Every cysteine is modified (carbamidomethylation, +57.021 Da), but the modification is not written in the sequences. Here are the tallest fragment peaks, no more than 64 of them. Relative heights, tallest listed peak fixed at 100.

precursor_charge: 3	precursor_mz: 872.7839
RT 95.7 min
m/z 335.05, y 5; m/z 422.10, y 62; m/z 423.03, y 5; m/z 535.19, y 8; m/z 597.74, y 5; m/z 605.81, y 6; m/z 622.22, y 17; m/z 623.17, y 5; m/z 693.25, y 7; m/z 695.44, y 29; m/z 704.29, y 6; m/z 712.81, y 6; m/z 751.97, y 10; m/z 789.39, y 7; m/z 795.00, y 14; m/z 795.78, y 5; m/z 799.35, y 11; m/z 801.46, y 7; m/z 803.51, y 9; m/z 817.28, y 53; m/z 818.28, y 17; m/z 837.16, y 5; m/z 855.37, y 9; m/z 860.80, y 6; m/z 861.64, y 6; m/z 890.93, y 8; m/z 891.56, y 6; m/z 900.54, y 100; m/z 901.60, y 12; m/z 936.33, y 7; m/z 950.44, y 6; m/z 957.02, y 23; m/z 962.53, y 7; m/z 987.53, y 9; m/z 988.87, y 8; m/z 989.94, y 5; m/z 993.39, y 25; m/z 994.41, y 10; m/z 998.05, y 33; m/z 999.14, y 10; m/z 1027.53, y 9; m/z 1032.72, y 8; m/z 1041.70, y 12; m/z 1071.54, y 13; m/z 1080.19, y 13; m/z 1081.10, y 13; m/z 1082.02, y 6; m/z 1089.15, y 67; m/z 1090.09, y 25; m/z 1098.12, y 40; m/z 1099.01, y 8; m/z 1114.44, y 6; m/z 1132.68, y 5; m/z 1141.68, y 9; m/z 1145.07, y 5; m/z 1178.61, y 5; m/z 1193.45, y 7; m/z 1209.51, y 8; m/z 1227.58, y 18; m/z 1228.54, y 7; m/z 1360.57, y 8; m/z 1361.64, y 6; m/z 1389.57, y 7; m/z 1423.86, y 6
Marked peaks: 335.05: y2, 422.10: y3, 423.03: y3 M+1, 535.19: y4, 622.22: y5, 623.17: y5 M+1, 693.25: y6, 695.44: y13++, 751.97: y14++, 789.39: a7, 799.35: b7-H2O, 803.51: b15-H2O++, 817.28: b7, 818.28: b7 M+1, 891.56: y17-H2O++, 900.54: y17++, 936.33: y8, 962.53: b18++, 988.87: b19-H2O++, 993.39: y9, 994.41: y9 M+1, 998.05: b19++, 1027.53: b9, 1032.72: b20-H2O++, 1041.70: b20++, 1089.15: b21-H2O++, 1098.12: b21++, 1114.44: b10, 1132.68: b22-H2O++, 1141.68: b22++, 1178.61: y22-H2O++, 1193.45: y11, 1209.51: b11-H2O, 1227.58: b11, 1228.54: b11 M+1, 1389.57: y13, 1423.86: b13
Peptide: (+28.03)-DVLMTQTPLSLPVSLGDQASISCR
Est. probability: 0.90
Alternative assignments: none close
PTMs: dimethylation on the N-terminus
Molecular formula: C111H190N30O38S2
Error: -0.0 ppm
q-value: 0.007
Precursor neutral mass: 2615.330 Da

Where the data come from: Digestion protease: trypsin. Spectra were acquired by CID fragmentation; the instrument was Orbitrap Fusion. Fragment m/z values are accurate only to about 0.5.